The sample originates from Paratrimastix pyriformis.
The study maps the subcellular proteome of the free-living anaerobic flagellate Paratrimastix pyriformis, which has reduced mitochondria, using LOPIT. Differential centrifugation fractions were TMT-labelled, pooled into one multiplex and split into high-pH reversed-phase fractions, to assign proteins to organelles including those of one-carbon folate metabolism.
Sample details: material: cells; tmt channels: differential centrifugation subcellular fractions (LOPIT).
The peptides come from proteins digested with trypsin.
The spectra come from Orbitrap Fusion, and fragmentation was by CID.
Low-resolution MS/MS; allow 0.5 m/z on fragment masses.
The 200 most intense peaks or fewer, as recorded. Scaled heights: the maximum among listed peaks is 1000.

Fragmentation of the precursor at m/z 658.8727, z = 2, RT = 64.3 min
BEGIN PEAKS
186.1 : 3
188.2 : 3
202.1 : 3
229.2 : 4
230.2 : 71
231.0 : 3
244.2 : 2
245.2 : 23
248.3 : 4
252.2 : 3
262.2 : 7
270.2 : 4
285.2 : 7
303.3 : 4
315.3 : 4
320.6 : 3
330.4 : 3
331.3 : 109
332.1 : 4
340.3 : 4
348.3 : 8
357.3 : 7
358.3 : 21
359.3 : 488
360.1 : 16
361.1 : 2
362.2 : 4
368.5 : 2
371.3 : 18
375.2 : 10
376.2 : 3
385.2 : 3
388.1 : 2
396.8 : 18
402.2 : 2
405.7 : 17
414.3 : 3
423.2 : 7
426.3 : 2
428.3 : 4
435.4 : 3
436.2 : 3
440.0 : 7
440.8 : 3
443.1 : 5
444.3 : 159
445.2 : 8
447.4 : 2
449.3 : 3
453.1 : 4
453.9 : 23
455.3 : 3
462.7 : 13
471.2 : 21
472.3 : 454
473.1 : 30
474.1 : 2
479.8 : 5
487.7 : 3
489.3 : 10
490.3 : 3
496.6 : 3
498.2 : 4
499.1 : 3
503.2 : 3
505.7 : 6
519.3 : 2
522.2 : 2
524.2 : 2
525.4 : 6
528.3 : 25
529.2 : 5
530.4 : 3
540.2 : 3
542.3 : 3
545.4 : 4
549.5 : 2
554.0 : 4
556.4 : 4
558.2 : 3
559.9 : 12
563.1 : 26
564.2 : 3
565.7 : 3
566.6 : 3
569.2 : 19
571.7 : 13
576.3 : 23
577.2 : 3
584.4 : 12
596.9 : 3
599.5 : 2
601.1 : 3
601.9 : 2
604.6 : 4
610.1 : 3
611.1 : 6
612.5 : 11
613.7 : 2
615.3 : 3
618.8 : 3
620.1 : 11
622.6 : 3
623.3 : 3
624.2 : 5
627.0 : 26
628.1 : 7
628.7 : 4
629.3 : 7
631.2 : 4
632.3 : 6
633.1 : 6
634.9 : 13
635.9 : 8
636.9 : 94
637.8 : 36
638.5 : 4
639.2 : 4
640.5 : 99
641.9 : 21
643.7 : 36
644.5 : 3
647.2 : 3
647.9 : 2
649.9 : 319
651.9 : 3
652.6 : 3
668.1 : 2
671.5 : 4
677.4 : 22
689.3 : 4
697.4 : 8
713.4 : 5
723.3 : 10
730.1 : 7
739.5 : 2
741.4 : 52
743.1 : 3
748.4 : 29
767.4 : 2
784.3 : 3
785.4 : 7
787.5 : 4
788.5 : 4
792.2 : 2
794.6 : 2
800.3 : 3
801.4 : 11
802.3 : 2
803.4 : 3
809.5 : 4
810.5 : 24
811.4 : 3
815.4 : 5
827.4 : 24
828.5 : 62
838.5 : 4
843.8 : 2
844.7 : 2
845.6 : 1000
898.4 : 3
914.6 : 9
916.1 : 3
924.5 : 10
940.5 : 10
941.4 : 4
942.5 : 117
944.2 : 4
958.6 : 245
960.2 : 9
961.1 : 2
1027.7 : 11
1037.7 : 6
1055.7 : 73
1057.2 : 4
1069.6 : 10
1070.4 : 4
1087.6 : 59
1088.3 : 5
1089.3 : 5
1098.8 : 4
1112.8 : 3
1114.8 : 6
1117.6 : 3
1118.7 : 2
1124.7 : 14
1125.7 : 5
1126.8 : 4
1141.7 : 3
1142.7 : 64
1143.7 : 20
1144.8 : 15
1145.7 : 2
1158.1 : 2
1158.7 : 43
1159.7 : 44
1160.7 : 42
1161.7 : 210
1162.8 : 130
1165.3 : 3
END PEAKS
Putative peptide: (tmt)-EIPATSNISR
ID confidence: very strong, 99%
Chemical formula: C53[13C]4H98N15[15N]O19
Explained intensity: 66%
Bond coverage: 8 of 9
From protein: DNA-directed RNA polymerase III subunit RPC3 (PAPYR_3445, A0ABQ8URR7)
Residues: 370-379
Protein's organism: Paratrimastix pyriformis
Neutral mass: 1315.731 Da
Stretches of unproven order: S6-N7
Annotated peaks:
- 245.2: y2-NH3
- 331.3: a1
- 358.3: y3-NH3
- 359.3: b1
- 360.1: b1 M+1
- 444.3: a2
- 472.3: b2
- 473.1: b2 M+1
- 576.3: y5
- 577.2: y5 M+1
- 640.5: b4
- 649.9: prec-H2O^2
- 677.4: y6
- 741.4: b5
- 748.4: y7
- 810.5: b6-H2O
- 811.4: b6-H2O M+1
- 845.6: y8
- 942.5: b7
- 958.6: y9
- 1055.7: b8
- 1142.7: b9
- 1143.7: b9 M+1